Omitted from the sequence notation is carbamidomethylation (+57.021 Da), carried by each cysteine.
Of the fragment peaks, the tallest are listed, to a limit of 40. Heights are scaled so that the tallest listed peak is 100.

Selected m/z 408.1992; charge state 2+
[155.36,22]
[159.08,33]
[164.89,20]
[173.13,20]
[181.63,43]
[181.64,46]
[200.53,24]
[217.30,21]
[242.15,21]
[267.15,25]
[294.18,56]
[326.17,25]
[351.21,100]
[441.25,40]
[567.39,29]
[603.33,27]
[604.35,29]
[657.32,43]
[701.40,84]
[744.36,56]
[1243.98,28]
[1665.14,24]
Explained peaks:
| m/z | ion |
|---|---|
| 159.08 | b2 |
| 294.18 | y2 |
| 441.25 | y3 |
| 657.32 | y5 |
| 744.36 | y6 |
Rank 1: ASSEFFK, 98%
Modified residues: none
Chemical formula: C38H54N8O12
Monoisotopic mass: 814.3861 Da
Error: -2.8 ppm
Backbone bonds with an ion: 4 of 6
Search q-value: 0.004
Precursor neutral mass: 814.384 Da

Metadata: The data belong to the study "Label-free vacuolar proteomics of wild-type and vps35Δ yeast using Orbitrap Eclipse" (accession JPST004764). Sample: Saccharomyces cerevisiae. Sample details: strain: BY4741; material: isolated vacuoles; genotype: wild type; time: stationary phase. Enzyme used for proteolysis: trypsin. Which instrument and fragmentation? Orbitrap Eclipse and HCD.